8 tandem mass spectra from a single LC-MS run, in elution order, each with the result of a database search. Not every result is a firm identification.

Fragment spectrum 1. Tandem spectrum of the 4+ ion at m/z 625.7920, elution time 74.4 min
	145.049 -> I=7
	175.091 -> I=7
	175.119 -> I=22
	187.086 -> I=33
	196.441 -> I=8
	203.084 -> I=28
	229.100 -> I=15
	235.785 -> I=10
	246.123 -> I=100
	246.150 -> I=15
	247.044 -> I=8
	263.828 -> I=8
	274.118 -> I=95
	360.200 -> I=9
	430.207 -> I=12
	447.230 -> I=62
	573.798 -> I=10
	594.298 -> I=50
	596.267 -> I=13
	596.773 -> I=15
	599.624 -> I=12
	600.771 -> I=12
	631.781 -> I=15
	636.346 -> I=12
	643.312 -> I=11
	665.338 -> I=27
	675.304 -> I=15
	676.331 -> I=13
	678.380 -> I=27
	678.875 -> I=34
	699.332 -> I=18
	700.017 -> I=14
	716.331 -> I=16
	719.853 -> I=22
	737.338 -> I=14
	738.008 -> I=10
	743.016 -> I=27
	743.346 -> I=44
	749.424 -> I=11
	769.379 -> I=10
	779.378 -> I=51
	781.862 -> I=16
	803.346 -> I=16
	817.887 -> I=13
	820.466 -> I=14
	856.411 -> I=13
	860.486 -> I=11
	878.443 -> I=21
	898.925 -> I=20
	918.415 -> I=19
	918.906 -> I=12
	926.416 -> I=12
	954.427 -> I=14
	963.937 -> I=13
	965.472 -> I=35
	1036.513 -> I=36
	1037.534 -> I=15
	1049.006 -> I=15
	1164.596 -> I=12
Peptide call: SWMAVESHAAEHQASVNAFSNAR
Match confidence: 99%
Error: +1.6 ppm | Intensity explained: 58% | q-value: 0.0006 | Residues the ladder does not order: S1-W2, A4-E6, S7-Q13, N21-A22
Fragment matches:
175.09,internal MA-CO
175.12,y1
203.08,internal MA
246.12,a2
274.12,b2
360.20,y3
430.21,y4-NH3
447.23,y4
594.30,y5
599.62,y17+++
665.34,y6
699.33,y20+++
743.02,y21+++
743.35,y21+++ M+1
779.38,y7
803.35,b15-NH3++
878.44,y8
898.93,y17++
918.42,b17++
954.43,y18-H2O++
965.47,y9
1036.51,y10

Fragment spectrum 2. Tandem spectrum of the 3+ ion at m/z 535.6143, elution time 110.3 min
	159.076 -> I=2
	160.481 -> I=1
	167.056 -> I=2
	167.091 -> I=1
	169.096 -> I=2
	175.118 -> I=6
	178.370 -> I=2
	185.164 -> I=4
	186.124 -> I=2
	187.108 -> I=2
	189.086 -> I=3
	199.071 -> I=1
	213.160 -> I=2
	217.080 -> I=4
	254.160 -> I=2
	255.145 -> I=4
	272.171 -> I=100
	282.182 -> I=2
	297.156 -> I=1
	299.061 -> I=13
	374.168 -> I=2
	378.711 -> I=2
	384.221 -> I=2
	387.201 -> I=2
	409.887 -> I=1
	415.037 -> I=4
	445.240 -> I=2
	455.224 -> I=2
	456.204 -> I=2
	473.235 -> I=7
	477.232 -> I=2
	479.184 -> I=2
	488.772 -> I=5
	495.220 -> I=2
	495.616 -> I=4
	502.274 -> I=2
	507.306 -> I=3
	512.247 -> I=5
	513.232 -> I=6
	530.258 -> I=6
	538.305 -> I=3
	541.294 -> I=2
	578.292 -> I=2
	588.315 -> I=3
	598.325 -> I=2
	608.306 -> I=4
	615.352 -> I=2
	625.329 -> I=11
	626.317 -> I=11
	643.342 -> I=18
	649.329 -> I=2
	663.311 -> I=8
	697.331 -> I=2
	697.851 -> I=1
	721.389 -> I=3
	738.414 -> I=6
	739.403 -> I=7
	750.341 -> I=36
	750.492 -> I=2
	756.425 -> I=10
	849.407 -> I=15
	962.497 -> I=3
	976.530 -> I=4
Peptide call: TGTNVGIIVSEFDPR
Match confidence: 99%
Error: +0.3 ppm | Intensity explained: 78% | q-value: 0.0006 | Residues the ladder does not order: T1-G2, T3-N4, E11-F12
Fragment matches:
159.08,b2
169.10,internal VS-H2O
175.12,y1
185.16,internal IV-CO
187.11,internal VS
189.09,internal SE-CO
199.07,internal SE-H2O
213.16,internal IV
217.08,internal SE
254.16,y2-H2O
255.15,y2-NH3
272.17,y2
374.17,b4
384.22,internal NVGI
387.20,y3
445.24,a5
455.22,b5-H2O
456.20,b5-NH3
473.24,b5
512.25,b6-H2O
513.23,b6-NH3
530.26,b6
625.33,b7-H2O
626.32,b7-NH3
643.34,b7
663.31,y5
738.41,b8-H2O
739.40,b8-NH3
750.34,y6
756.43,b8
849.41,y7
962.50,y8

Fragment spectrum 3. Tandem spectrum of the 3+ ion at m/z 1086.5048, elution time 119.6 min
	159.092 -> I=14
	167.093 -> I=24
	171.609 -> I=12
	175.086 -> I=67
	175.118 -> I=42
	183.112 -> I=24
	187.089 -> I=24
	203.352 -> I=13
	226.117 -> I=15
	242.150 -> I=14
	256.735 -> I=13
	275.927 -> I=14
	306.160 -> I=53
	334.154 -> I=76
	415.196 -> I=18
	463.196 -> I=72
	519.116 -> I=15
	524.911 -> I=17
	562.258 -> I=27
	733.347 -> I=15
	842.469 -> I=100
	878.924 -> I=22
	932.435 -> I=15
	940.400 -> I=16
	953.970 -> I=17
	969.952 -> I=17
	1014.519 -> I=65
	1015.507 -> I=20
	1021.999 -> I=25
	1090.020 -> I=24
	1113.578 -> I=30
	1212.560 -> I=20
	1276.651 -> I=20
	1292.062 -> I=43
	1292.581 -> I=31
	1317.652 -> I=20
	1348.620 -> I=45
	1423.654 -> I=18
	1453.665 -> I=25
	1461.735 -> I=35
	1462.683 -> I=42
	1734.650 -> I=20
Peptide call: FWEVIC[Carbamidomethyl]DEHGIDH[Carbamidomethyl]TGQYVGDSPLQLER
Match confidence: 35%
Fragment matches:
159.09,Imm-W
175.12,y1
242.15,internal LQ
306.16,a2
334.15,b2
415.20,internal WEV
463.20,b3
562.26,b4
842.47,y7
878.92,y15++
932.44,y24+++
1014.52,y9
1090.02,y19++
1113.58,y10
1276.65,y11
1292.06,y22++
1348.62,y23++
1453.67,y25-H2O++
1461.74,y13
1462.68,y25++

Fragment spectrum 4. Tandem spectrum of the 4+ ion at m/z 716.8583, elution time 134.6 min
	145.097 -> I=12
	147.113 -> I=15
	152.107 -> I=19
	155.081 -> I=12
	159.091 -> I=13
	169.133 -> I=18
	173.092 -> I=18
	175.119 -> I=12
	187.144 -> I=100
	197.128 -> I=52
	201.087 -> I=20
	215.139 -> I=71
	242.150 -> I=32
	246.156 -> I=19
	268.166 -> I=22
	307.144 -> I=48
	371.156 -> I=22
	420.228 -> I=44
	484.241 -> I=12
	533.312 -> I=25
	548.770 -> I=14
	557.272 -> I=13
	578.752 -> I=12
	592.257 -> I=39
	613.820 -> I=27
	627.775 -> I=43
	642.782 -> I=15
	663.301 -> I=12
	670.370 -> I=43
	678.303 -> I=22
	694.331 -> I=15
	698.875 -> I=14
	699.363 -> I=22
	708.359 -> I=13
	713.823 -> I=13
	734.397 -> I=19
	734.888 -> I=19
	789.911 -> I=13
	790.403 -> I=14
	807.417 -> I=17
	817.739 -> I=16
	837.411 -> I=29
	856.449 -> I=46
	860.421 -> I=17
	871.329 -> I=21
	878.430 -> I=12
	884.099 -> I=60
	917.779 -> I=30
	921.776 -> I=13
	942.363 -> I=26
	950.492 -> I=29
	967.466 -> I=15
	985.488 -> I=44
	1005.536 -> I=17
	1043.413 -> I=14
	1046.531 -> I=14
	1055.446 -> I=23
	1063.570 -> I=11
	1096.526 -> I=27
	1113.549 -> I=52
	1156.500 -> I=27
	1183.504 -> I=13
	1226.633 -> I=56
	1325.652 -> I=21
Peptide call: no confident match

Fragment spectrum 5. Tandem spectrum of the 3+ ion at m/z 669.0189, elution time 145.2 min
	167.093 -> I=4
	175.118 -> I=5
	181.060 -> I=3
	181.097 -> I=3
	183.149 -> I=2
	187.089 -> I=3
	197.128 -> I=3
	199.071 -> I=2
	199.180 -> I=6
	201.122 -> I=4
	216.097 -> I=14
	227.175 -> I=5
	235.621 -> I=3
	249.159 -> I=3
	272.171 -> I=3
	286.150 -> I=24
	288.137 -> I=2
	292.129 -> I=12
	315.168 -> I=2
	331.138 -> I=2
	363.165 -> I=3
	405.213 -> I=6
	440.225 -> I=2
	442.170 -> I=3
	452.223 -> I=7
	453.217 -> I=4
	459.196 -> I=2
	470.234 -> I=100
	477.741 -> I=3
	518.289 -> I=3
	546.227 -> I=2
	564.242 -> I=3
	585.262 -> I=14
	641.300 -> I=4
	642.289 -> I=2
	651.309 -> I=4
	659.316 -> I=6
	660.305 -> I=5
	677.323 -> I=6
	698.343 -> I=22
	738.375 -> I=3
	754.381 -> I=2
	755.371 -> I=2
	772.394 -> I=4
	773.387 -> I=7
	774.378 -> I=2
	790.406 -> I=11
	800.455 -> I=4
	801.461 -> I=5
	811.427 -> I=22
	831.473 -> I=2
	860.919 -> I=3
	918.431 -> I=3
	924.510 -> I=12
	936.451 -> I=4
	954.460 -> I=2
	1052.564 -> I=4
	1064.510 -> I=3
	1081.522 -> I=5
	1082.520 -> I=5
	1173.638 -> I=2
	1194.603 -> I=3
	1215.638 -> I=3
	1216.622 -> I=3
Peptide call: SQFNSILYQLLLDPSE[Dehydrated]R
Match confidence: 60%
Alternative assignments: SQFNSILYQLLLDPS[Dehydrated]ER (confidence 30%)
Too few site-determining ions to place the modification firmly.
Fragment matches (first sequence):
175.12,y1
199.07,b2-NH3
199.18,internal IL-CO
201.12,internal SI
216.10,b2
227.18,internal IL
235.62,y4++
286.15,y2
292.13,internal YQ
315.17,internal NSI
363.17,b3
405.21,internal LYQ
452.22,y4-H2O
459.20,b4-H2O
470.23,y4
546.23,b5-H2O
564.24,b5
585.26,y5
659.32,b6-H2O
677.32,b6
698.34,y6
772.39,b7-H2O
773.39,b7-NH3
790.41,b7
811.43,y7
924.51,y8
936.45,b8-NH3
1052.56,y9
1064.51,b9-NH3
1081.52,b9
1082.52,b9 M+1
1194.60,b10
1215.64,y10

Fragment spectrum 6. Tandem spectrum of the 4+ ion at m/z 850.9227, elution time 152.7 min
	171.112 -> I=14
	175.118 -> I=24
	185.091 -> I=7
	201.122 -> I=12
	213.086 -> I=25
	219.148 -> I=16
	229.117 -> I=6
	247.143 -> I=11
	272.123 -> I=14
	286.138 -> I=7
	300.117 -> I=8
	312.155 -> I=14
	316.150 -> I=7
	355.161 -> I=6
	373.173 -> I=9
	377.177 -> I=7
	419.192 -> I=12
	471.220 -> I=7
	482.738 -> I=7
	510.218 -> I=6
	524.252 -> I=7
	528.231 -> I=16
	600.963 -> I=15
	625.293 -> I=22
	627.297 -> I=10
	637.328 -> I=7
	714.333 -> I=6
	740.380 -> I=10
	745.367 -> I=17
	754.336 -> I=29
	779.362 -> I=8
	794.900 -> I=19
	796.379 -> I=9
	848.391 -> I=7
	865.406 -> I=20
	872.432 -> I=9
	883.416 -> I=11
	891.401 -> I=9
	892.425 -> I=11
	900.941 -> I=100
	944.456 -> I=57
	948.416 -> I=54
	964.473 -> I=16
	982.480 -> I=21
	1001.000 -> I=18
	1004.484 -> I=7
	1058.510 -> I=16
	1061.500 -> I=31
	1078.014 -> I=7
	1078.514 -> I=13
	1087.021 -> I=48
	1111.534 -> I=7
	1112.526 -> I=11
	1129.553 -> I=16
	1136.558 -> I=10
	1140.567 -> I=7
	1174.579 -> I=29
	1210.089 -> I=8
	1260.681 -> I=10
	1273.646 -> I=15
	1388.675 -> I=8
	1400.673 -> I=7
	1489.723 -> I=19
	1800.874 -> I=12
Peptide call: AVENGPDLSVFVGDLSPDVTDVLLH[Carbamidomethyl]ETFSDR
Match confidence: 75%
Fragment matches:
171.11,b2
175.12,y1
185.09,internal SP
201.12,internal LS
213.09,internal PD
219.15,internal VF-CO
229.12,internal VE
247.14,internal VF
272.12,internal VGD
286.14,internal GDL
300.12,internal SPD
312.16,internal PDV
316.15,internal DLS
373.17,internal GDLS
377.18,y3
419.19,internal FVGD
471.22,b5
524.25,y4
528.23,internal PDVTD
600.96,y15+++
625.29,y5
627.30,internal PDVTDV
637.33,y10++
745.37,y12++
754.34,y6
779.36,b8-NH3
794.90,y13++
796.38,b8
865.41,b9-H2O
883.42,b9
892.43,y15-NH3++
900.94,y15++
944.46,y16++
948.42,y7
964.47,b10-H2O
982.48,b10
1001.00,y17++
1058.51,y18++
1061.50,y8
1078.01,y19-H2O++
1078.51,y19-NH3++
1087.02,y19++
1111.53,b11-H2O
1112.53,b11-NH3
1129.55,b11
1136.56,y20++
1174.58,y9
1210.09,y21++
1273.65,y10
1388.68,y11
1400.67,b14
1489.72,y12
1800.87,y15

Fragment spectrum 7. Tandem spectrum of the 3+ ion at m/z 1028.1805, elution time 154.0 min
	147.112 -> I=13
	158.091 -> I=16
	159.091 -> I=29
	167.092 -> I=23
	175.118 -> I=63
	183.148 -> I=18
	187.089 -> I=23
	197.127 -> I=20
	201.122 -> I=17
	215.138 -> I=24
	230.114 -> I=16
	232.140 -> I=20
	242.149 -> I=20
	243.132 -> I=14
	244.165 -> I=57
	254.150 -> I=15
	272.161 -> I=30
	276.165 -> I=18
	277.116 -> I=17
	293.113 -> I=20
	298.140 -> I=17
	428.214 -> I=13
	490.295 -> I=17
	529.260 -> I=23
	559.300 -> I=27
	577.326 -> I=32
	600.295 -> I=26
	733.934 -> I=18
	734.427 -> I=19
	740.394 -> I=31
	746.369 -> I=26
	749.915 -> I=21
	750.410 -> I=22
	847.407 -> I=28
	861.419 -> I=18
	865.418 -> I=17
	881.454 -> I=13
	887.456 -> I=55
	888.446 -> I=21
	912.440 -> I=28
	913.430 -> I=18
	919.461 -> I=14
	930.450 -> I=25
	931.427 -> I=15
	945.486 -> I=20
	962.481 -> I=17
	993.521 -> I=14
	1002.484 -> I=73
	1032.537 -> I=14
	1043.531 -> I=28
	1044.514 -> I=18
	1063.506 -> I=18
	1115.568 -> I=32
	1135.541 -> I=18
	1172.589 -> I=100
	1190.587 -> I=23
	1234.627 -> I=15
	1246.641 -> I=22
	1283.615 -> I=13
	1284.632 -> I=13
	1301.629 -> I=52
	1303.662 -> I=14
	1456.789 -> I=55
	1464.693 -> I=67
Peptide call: [Carbamidomethyl]-TLSSTAQTTIEIDSLYEGIDFYSTITR
Match confidence: 40%
Fragment matches:
158.09,y1-NH3
175.12,y1
197.13,internal TI-H2O
201.12,internal LS
215.14,internal TI
230.11,internal QT
243.13,internal IE
244.17,a2
254.15,b2-H2O
272.16,b2
276.17,y2
293.11,internal YE
428.21,b4-H2O
490.30,y4
529.26,b5-H2O
577.33,y5
600.30,b6-H2O
740.39,y6
746.37,b7
847.41,b8
887.46,y7
930.45,b9-H2O
931.43,b9-NH3
1002.48,y8
1043.53,b10-H2O
1044.51,b10-NH3
1115.57,y9
1172.59,y10
1190.59,b11
1283.62,y11-H2O
1301.63,y11
1303.66,b12
1464.69,y12

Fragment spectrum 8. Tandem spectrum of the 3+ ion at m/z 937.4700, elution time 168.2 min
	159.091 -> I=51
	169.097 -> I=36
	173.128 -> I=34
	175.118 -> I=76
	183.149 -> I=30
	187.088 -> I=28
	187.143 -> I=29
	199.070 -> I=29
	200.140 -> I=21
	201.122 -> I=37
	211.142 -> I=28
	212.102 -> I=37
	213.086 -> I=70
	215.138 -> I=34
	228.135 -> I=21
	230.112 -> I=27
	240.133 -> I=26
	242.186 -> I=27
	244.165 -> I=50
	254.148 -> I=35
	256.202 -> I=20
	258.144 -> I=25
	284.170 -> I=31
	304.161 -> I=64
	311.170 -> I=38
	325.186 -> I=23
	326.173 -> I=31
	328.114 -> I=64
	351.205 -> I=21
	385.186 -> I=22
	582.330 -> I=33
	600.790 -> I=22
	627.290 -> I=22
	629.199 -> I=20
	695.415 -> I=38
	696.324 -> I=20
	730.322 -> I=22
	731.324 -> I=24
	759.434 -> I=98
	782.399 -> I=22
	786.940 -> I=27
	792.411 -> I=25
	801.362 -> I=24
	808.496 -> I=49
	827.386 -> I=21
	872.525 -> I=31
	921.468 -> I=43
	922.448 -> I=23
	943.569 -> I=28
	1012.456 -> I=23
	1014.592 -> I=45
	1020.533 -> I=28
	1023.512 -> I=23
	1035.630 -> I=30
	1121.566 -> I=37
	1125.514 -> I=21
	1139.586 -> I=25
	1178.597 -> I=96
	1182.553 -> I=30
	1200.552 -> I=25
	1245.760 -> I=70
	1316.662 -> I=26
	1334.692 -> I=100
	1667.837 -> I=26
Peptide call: not identified

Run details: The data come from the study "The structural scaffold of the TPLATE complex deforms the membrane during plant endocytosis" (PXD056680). Organism: Arabidopsis thaliana. The digest was prepared with trypsin.